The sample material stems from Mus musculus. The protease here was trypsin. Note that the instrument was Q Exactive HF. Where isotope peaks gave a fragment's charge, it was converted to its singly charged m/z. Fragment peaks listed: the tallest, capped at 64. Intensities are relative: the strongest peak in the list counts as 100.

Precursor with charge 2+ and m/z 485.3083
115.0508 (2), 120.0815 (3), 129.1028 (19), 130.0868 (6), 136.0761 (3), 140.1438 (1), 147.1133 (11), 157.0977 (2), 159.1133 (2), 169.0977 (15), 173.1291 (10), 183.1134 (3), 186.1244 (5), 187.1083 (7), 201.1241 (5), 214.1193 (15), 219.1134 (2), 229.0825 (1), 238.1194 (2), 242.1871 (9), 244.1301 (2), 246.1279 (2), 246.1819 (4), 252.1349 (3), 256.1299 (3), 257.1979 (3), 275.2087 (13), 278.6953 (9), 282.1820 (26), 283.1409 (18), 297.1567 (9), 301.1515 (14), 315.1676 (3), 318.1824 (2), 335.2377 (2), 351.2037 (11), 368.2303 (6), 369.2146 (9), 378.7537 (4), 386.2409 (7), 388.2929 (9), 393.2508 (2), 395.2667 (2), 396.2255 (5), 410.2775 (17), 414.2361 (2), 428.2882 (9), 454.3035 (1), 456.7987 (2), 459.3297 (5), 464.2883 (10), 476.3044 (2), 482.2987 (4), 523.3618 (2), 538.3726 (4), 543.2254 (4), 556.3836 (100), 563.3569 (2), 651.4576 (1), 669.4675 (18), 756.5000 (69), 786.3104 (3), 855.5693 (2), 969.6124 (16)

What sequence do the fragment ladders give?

The precursor ion at m/z 485.3083 carries charge 2+, so its neutral mass is 968.602 Da.

Reading from the C-terminal end, the y series starts at water plus a proton (19.018):
y1 147.1133: +128.0955 = K
y2 275.2087: +128.0954 = K
y3 388.2929: +113.0842 = L/I
y4 459.3297: +71.0368 = A
y5 556.3836: +97.0539 = P
y6 669.4675: +113.0839 = L/I
y7 756.5000: +87.0325 = S
y8 855.5693: +99.0693 = V
Gap between the last y ion and the whole peptide (MH+): 114.04 = a mass that would fit N, or G + G

Reading from the N-terminal end, the b series starts at a proton (1.007):
b(n) 115.0508: +114.0435 = a mass that would fit N, or G + G
b(n) 214.1193: +99.0685 = V
b(n) 301.1515: +87.0322 = S
b(n) 414.2361: +113.0846 = L/I

Partial sequence: <114.0435>VSLPALKK. Each L may be isoleucine.

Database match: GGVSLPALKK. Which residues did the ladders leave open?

GG accounts for the 114.0435 gap (calc. 114.043).
Calculated mass 968.602 Da; observed 968.602 Da.

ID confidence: 0.99
Identified fragments: 147.1133 y1, 275.2087 y2, 388.2929 y3, 459.3297 y4, 556.3836 y5, 278.6953 y5++, 669.4675 y6, 335.2377 y6++, 756.5000 y7, 378.7537 y7++, 855.5693 y8, 428.2882 y8++, 456.7987 y9++, 115.0508 b2, 214.1193 b3, 301.1515 b4, 414.2361 b5, 129.1028 y1-H2O, 130.0868 y1-NH3, 257.1979 y2-H2O, 283.1409 b4-H2O, 396.2255 b5-H2O, 186.1244 a3, 386.2409 a5, 476.3044 p-H2O++, 969.6124 p, 157.0977 internal GV, 159.1133 internal VS-CO, 169.0977 internal PA, 173.1291 internal SL-CO, 183.1134 internal SL-H2O, 187.1083 internal VS, 201.1241 internal SL, 242.1871 internal LK, 244.1301 internal GVS, 282.1820 internal LPA, 369.2146 internal SLPA, 395.2667 internal LPAL, 410.2775 internal PALK